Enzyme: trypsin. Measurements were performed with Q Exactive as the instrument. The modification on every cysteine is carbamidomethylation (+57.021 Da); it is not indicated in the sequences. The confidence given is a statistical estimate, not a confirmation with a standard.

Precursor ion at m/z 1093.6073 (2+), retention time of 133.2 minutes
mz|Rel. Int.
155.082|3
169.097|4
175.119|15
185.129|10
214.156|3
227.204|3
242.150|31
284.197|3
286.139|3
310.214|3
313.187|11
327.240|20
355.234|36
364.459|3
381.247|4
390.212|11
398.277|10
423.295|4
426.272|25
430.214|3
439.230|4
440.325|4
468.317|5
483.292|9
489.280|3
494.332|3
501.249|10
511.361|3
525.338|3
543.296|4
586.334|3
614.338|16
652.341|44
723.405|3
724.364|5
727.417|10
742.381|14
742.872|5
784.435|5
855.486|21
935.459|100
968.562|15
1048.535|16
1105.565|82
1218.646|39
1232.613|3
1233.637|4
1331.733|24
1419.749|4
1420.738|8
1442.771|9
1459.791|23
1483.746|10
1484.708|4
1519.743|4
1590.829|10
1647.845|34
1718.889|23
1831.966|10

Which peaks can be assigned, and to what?
169.097  int. PA
175.119  y1
185.129  b2
214.156  a3
242.150  b3
284.197  int. GIL
327.240  a4
355.234  b4
381.247  int. IGLP
390.212  y3
430.214  int. GMQL
440.325  a5
468.317  b5
489.280  y4
652.341  y5
727.417  b8
935.459  y8
968.562  b10
1048.535  y9
1105.565  y10
1218.646  y11
1331.733  y12
1442.771  y13-NH3
1459.791  y13
1590.829  y14
1647.845  y15
1718.889  y16
1831.966  y17

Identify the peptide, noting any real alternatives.
1. IAGILAGMQLIGLPADYVNTR (high, 99%)